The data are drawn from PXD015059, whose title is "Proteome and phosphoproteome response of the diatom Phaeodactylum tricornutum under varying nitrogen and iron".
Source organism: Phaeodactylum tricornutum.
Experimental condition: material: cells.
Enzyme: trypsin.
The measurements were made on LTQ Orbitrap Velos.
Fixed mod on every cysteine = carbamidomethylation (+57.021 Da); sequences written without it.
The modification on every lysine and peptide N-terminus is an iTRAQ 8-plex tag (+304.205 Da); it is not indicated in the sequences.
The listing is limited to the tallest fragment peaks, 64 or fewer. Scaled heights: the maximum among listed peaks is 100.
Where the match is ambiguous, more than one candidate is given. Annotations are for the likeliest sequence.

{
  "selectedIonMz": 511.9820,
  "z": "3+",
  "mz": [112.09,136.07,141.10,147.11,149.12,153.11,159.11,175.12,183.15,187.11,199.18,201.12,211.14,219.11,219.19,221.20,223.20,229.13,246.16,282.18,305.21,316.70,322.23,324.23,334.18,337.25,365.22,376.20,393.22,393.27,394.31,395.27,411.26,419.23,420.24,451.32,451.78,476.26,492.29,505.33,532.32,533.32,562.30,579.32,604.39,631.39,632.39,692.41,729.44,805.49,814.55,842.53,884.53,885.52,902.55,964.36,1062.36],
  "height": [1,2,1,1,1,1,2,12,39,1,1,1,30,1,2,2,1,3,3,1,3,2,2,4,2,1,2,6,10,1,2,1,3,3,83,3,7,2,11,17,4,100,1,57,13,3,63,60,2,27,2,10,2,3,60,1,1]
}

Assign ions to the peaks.
533.32  b2+
420.24  b1+
632.39  b3+
902.55  y8+
692.41  y6+
579.32  y5+
183.15  int. PL-CO
211.14  int. PL
805.49  y7+
505.33  a2+
604.39  a3+
175.12  y1+
492.29  y4+
393.22  y3+
842.53  b5+
451.78  y8++
376.20  y3-NH3+
324.23  int. PLI
229.13  y2-NH3+
411.26  int. PLIS
246.16  y2+
885.52  y8-NH3+
305.21  intact tag
729.44  b4+
884.53  y8-H2O+
334.18  int. SVF
159.11  int. SV-CO
219.11  int. FA
187.11  int. SV
562.30  y5-NH3+
201.12  int. IS
112.09  imm(R-NH3)

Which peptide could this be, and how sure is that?
DLVPLISVFAR
Reliability: firm, 99%

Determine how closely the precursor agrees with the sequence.
m/z (calc) = 511.9817; error = +0.6 ppm.

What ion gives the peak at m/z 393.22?
m/z 393.22 is labelled y3+, which refers to the last 3 residues (FAR), charge 1+.